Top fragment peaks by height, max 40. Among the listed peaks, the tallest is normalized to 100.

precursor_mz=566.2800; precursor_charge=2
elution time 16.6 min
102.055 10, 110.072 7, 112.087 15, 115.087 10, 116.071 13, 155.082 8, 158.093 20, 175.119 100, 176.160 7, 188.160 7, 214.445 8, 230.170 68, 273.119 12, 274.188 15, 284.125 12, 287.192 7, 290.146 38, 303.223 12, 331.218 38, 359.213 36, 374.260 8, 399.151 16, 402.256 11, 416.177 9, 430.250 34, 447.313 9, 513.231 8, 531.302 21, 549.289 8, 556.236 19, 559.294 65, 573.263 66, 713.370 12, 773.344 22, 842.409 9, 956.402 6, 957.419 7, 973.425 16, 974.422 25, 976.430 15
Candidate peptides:
1. [+229.1629]-EAEPGEDR, 0.99
Mods: a TMT 6/10/11-plex tag on the N-terminus; Monoisotopic mass: 1130.5407 Da; Explained intensity: 76%; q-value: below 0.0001; Protein: N-alpha-acetyltransferase 30 (Naa30, Q8CES0); Protein positions: 206-213; Organism: Mus musculus; Measured neutral mass: 1130.545 Da; Residues whose order the peaks leave open: P4-G5
Peak labels: [(175.119, "y1"), (230.170, "cleaved tag"), (573.263, "y5"), (559.294, "b3"), (290.146, "y2"), (331.218, "a1"), (359.213, "b1"), (430.250, "b2"), (773.344, "y7"), (531.302, "a3"), (158.093, "y1-NH3"), (556.236, "y5-NH3"), (399.151, "int. PGED"), (112.087, "immonium R-NH3"), (713.370, "b5"), (273.119, "y2-NH3"), (284.125, "int. EPG"), (402.256, "a2"), (102.055, "immonium E"), (842.409, "b6"), (155.082, "int. PG")]

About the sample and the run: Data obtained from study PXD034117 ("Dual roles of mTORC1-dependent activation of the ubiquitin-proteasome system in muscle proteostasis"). Sample: Mus musculus. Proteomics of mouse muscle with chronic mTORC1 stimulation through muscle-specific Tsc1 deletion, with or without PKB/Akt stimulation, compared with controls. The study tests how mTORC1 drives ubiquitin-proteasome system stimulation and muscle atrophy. The sample: material: skeletal muscle. Proteolysis was carried out with trypsin. The instrument in this experiment was Q Exactive HF.